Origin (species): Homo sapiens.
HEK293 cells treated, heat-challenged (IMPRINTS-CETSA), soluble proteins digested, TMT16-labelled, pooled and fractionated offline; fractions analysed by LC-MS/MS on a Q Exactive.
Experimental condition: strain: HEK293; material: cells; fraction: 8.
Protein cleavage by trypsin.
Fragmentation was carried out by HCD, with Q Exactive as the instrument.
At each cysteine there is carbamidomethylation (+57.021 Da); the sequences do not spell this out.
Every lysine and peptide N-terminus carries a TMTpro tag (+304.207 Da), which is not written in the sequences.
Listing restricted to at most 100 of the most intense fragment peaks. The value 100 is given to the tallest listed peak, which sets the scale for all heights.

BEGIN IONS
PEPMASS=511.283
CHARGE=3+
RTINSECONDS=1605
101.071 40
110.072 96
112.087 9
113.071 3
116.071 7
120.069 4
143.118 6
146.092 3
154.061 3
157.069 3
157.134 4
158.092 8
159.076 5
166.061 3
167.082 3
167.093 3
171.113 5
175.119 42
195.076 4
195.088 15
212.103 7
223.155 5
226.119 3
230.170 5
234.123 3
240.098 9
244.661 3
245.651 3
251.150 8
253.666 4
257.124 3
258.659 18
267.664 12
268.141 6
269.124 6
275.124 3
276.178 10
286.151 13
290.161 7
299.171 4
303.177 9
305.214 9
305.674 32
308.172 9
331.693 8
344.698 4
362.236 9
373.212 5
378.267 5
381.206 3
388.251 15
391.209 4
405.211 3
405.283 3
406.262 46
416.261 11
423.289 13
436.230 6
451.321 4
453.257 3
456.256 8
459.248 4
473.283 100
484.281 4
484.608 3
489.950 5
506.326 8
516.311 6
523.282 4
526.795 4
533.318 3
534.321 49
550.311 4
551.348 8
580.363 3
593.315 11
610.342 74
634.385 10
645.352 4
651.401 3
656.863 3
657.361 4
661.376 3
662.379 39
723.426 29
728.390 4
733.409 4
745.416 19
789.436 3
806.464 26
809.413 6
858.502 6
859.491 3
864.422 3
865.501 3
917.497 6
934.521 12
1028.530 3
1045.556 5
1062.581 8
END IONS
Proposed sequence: TQQM[+15.9949]LHGLQR
Match confidence: confident, 99%
PTMs: oxidation on M4 | Chemical formula: C58[13C]7H111N19[15N]2O19S | Matched intensity: 73% | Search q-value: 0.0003 | Protein: Double-strand-break repair protein rad21 homolog (RAD21, O60216) | Protein's organism: Homo sapiens | Measured neutral mass: 1530.827 Da | Order not shown by the fragments: none
Explained peaks: {"y4": 473.28, "imm H": 110.07, "y5": 610.34, "b2": 534.32, "b1": 406.26, "y1": 175.12, "imm Q": 101.07, "b3": 662.38, "y5²⁺": 305.67, "y6": 723.43, "y7-CH4SO": 806.46, "b4-CH4SO": 745.42, "int(HG)": 195.09, "y2-NH3": 286.15, "y8-CH4SO": 934.52, "y5-NH3": 593.32, "y3": 416.26, "a3": 634.39, "cleaved tag": 305.21, "int(LHG)": 308.17, "imm R-NH3": 112.09, "y2": 303.18, "int(LH)": 251.15, "y4-NH3": 456.26, "a2": 506.33, "y9-CH4SO": 1062.58, "y1-NH3": 158.09, "b2-H2O": 516.31, "int(HGLQ)": 436.23, "b4": 809.41, "int(GL-CO)": 143.12, "b5-CH4SO": 858.50, "prec-CH4SO³⁺": 489.95, "a1": 378.27, "int(GL)": 171.11, "int(LH-CO)": 223.16, "b3-NH3": 645.35, "int(GLQ)": 299.17, "int(QQ)": 257.12, "int(HG-CO)": 167.09}